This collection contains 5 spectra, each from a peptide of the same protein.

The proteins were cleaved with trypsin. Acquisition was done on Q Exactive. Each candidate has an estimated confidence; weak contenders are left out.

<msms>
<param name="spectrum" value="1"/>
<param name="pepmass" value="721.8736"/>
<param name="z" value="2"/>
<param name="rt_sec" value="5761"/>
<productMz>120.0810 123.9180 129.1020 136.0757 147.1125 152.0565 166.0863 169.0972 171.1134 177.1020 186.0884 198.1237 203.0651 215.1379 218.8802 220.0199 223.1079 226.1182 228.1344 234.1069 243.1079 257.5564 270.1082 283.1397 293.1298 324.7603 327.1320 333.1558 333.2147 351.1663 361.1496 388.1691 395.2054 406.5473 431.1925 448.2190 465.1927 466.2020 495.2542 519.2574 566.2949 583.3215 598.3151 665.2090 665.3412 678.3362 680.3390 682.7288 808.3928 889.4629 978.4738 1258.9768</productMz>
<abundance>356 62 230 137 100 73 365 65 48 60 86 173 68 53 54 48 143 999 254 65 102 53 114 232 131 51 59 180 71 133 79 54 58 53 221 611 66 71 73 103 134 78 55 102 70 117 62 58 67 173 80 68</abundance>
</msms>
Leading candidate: AGVLGNANQVAPQGF
Est. probability: 0.99
Peak labels: 120.0810 (imm. F) | 166.0863 (y1) | 223.1079 (y2) | 228.1344 (b3) | 243.1079 (int GNA) | 283.1397 (int PQG) | 333.1558 (y3-H2O) | 351.1663 (y3) | 431.1925 (y4-NH3) | 448.2190 (y4) | 495.2542 (b6-NH3) | 519.2574 (y5) | 566.2949 (b7-NH3) | 583.3215 (b7) | 680.3390 (b8-NH3) | 808.3928 (b9-NH3)

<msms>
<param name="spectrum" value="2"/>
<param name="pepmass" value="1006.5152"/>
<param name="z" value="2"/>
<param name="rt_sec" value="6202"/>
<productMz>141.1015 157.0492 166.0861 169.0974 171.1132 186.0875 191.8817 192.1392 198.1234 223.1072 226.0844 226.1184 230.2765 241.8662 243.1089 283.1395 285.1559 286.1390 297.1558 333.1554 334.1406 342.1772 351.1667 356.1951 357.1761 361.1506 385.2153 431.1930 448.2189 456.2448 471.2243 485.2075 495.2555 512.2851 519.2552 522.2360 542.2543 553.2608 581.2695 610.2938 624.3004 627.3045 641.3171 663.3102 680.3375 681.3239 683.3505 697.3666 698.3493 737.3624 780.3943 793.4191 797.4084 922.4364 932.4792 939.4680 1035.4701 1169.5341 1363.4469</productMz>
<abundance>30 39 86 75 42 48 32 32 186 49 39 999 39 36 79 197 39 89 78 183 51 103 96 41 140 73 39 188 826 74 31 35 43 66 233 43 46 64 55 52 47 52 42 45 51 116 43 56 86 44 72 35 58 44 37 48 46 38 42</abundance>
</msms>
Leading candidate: VADAVNAGVLGNANQVAPQGF
Est. probability: 0.99
Peak labels: 141.1015 (int AP-CO) | 166.0861 (y1) | 169.0974 (int AP) | 171.1132 (b2) | 186.0875 (int NA) | 198.1234 (int PQ-CO) | 223.1072 (y2) | 226.1184 (int PQ) | 243.1089 (int NQ) | 283.1395 (int PQG) | 285.1559 (int AVN) | 286.1390 (b3) | 297.1558 (int APQ) | 333.1554 (y3-H2O) | 334.1406 (y3-NH3) | 342.1772 (int NQV) | 351.1667 (y3) | 356.1951 (int AVNA) | 357.1761 (b4) | 431.1930 (y4-NH3) | 448.2189 (y4) | 456.2448 (b5) | 519.2552 (y5) | 553.2608 (b6-NH3) | 624.3004 (b7-NH3) | 680.3375 (b8-H2O) | 681.3239 (b8-NH3) | 698.3493 (b8) | 780.3943 (b9-NH3) | 797.4084 (b9)

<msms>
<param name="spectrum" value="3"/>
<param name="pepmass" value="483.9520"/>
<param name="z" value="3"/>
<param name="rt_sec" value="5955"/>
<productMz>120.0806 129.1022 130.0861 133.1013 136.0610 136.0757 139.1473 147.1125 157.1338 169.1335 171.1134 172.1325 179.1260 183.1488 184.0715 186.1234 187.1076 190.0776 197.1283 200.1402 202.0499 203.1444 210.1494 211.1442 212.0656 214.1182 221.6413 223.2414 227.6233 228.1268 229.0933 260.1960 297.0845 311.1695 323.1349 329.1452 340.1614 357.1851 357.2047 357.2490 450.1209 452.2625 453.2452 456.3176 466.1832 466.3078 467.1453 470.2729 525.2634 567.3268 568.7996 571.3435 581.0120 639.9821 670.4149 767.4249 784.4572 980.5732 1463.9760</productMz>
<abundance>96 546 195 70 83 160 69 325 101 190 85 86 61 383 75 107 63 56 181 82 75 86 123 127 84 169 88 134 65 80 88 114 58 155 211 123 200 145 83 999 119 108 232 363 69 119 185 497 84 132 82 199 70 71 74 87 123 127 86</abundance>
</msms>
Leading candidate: NNKIPVNVDVPIK
Est. probability: 0.99
Peak labels: 129.1022 (y1-H2O) | 130.0861 (y1-NH3) | 147.1125 (y1) | 169.1335 (int PV-CO) | 179.1260 (y3^2) | 183.1488 (int IP-CO) | 186.1234 (int VN-CO) | 197.1283 (int PV) | 211.1442 (int IP) | 212.0656 (b2-NH3) | 214.1182 (int VN) | 229.0933 (b2) | 260.1960 (y2) | 311.1695 (int PVN) | 329.1452 (int NVD) | 340.1614 (b3-NH3) | 357.1851 (b3) | 357.2490 (y3) | 452.2625 (b4-H2O) | 453.2452 (b4-NH3) | 456.3176 (y4) | 470.2729 (b4) | 525.2634 (int PVNVD) | 567.3268 (b5) | 571.3435 (y5) | 670.4149 (y6) | 767.4249 (y7-NH3) | 784.4572 (y7) | 980.5732 (y9)

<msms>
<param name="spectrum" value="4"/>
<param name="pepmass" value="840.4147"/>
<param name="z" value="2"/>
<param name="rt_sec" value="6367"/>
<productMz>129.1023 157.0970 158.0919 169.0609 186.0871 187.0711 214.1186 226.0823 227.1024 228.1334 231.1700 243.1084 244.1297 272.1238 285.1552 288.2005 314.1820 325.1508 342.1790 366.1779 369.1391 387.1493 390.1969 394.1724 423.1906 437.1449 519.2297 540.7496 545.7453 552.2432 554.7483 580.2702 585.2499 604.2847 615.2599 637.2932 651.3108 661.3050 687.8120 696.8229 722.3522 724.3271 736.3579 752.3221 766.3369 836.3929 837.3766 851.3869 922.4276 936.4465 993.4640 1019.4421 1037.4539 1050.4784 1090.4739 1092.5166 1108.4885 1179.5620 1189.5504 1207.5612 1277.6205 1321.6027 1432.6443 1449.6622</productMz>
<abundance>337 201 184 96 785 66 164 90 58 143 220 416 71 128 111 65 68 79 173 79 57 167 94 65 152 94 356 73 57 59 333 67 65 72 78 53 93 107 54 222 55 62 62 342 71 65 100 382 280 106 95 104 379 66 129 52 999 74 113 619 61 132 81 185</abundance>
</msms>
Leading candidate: DGVDVEHVADAVNAGVL
Est. probability: 0.99
Peak labels: 129.1023 (int GV-CO) | 157.0970 (int GV) | 158.0919 (int NA-CO) | 186.0871 (int NA) | 187.0711 (int AD) | 214.1186 (int VN) | 228.1334 (int AGV) | 231.1700 (y2) | 243.1084 (int NAG) | 244.1297 (a3) | 272.1238 (b3) | 285.1552 (int AVN) | 342.1790 (int VNAG) | 366.1779 (int VEH) | 369.1391 (b4-H2O) | 387.1493 (b4) | 519.2297 (b10^2) | 545.7453 (b11-H2O^2) | 554.7483 (b11^2) | 604.2847 (b12^2) | 615.2599 (b6) | 661.3050 (b13^2) | 687.8120 (b14-H2O^2) | 696.8229 (b14^2) | 724.3271 (a7) | 752.3221 (b7) | 851.3869 (b8) | 922.4276 (b9) | 1019.4421 (b10-H2O) | 1037.4539 (b10) | 1090.4739 (b11-H2O) | 1108.4885 (b11) | 1179.5620 (a12) | 1189.5504 (b12-H2O) | 1207.5612 (b12) | 1321.6027 (b13) | 1432.6443 (b15-NH3) | 1449.6622 (b15)

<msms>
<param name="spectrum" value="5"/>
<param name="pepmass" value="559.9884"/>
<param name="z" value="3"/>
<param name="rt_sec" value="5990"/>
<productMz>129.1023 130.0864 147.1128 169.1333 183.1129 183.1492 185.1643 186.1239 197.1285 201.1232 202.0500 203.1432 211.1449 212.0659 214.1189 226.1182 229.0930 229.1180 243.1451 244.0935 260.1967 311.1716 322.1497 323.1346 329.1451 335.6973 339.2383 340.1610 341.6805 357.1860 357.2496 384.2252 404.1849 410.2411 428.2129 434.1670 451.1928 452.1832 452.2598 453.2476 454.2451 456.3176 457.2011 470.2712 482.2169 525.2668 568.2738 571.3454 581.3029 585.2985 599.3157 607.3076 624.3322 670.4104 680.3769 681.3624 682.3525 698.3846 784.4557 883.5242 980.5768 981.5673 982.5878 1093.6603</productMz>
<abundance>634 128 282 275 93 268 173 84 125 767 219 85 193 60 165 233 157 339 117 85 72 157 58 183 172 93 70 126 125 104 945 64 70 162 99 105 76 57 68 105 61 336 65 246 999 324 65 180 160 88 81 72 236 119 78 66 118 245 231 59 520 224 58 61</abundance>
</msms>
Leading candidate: VENNKIPVNVDVPIK
Est. probability: 0.99
Peak labels: 129.1023 (y1-H2O) | 130.0864 (y1-NH3) | 147.1128 (y1) | 201.1232 (a2) | 229.1180 (b2) | 260.1967 (y2) | 311.1716 (int PVN) | 329.1451 (int NVD) | 339.2383 (y3-H2O) | 357.1860 (int NNK) | 357.2496 (y3) | 410.2411 (int PVNV) | 428.2129 (int VNVD) | 456.3176 (y4) | 457.2011 (b4) | 470.2712 (int NNKI) | 525.2668 (int PVNVD) | 568.2738 (b5-NH3) | 571.3454 (y5) | 585.2985 (b5) | 624.3322 (int PVNVDV) | 670.4104 (y6) | 680.3769 (b6-H2O) | 681.3624 (b6-NH3) | 698.3846 (b6) | 784.4557 (y7) | 883.5242 (y8) | 980.5768 (y9) | 1093.6603 (y10)

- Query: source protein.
  Uncharacterized protein (AFUA_4G09310, Q4WPH8, Aspergillus fumigatus).

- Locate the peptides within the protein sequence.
  VENNKIPVNVDVPIK (168-182), NNKIPVNVDVPIK (170-182), DGVDVEHVADAVNAGVL (197-213), VADAVNAGVLGNANQVAPQGF (204-224), AGVLGNANQVAPQGF (210-224).

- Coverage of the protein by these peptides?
  43 out of 224 residues (19%).